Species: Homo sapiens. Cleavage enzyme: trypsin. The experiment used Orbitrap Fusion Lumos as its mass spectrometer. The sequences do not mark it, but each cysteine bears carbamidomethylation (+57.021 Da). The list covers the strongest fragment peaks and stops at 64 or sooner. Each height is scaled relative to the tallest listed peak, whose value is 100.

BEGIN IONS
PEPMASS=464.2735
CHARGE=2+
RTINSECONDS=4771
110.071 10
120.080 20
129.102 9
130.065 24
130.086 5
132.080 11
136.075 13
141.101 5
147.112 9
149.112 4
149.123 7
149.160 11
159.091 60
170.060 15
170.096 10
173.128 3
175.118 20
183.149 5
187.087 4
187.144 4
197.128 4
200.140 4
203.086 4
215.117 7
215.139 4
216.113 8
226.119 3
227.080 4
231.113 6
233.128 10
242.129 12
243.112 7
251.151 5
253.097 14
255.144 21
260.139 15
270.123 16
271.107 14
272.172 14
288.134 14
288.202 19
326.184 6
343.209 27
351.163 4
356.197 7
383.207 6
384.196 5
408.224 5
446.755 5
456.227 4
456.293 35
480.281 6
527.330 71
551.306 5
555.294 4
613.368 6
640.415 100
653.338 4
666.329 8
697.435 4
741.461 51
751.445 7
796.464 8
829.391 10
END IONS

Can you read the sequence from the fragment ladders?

The neutral mass is 926.532 Da for the 2+ precursor at m/z 464.2735.

y ladder, starting at 19.018 for water plus a proton, read from the C-terminus:
y1 175.118: +156.100 = R
y2 272.172: +97.054 = P
y3 343.209: +71.037 = A
y4 456.293: +113.084 = L/I
y5 527.330: +71.037 = A
y6 640.415: +113.085 = L/I
y7 741.461: +101.046 = T
Subtracting the last y ion from MH+: 186.08 = W

Spectrum assigned to WTLALAPR (calc. 926.534 Da). The masses do not tell L from I, so that choice is not read from the ladders.

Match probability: 99%
Fragment annotation: 159.091 (immonium W) | 175.118 (y1) | 187.144 (internal-TL-CO) | 197.128 (internal-TL-H2O) | 215.139 (internal-TL) | 255.144 (y2-NH3) | 260.139 (a2) | 270.123 (b2-H2O) | 272.172 (y2) | 288.134 (b2) | 326.184 (y3-NH3) | 343.209 (y3) | 383.207 (b3-H2O) | 456.293 (y4) | 527.330 (y5) | 640.415 (y6) | 741.461 (y7)